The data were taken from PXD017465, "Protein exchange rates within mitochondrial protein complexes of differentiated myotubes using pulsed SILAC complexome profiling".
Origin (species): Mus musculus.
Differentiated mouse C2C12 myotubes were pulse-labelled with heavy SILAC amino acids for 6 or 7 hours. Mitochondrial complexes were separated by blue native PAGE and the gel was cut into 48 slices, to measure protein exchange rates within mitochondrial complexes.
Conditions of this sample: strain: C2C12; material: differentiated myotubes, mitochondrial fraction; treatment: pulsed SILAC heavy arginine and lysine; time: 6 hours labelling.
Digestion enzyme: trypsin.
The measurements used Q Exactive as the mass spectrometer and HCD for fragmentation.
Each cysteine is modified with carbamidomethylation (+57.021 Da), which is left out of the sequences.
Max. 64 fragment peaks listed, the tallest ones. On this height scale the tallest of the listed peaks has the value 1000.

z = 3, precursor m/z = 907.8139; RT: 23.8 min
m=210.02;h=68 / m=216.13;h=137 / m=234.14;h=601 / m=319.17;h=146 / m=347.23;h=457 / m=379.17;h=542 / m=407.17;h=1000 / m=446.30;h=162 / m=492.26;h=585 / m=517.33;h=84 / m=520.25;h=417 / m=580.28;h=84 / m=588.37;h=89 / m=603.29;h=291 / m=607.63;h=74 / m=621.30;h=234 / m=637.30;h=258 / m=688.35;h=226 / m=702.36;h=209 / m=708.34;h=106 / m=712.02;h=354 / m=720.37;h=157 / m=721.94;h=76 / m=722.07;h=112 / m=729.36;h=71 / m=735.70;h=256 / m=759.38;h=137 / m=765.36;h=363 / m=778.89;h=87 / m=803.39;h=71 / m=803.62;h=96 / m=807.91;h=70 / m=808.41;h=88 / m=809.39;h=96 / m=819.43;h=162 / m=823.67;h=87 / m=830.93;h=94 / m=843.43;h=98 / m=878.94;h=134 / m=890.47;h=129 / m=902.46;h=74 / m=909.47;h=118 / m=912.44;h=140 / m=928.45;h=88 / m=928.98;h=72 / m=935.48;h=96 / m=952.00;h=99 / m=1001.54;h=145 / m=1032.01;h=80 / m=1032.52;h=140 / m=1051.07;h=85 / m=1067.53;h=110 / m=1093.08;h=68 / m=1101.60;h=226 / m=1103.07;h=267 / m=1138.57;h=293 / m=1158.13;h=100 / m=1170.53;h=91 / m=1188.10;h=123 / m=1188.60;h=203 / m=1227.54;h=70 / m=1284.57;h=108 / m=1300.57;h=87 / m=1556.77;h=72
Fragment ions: 216.13 [y2-H2O], 234.14 [y2], 347.23 [y3], 379.17 [a4], 407.17 [b4], 446.30 [y4], 492.26 [a5], 517.33 [y5], 520.25 [b5], 588.37 [y6], 603.29 [b6-H2O], 621.30 [b6], 702.36 [b7-H2O], 720.37 [b7], 819.43 [b8], 830.93 [b16++], 890.47 [b9], 952.00 [y18++], 1001.54 [y19++], 1032.01 [b19++], 1032.52 [b19++ iso1], 1051.07 [y20++], 1067.53 [b20++], 1093.08 [y21-NH3++], 1101.60 [y21++], 1138.57 [b22++], 1158.13 [y22++], 1188.10 [b23++], 1188.60 [b23++ iso1]
Top candidate: (-17.03)-QGTHITVVAHSRPVGHCLEAAAVLSK
Match confidence: 0.99
Modifications: cyclisation to pyroglutamate on the N-terminus; Formula: C118H193N37O35S; Matched intensity: 61%; Backbone bonds with an ion: 13 of 25; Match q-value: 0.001; Protein match: Pyruvate dehydrogenase E1 component subunit beta, mitochondrial (Pdhb, Q9D051); Protein positions: 233-258; Taxon: Mus musculus; Residues the ladder does not order: Q1-H4, H10-H16, C17-E19, S25-K26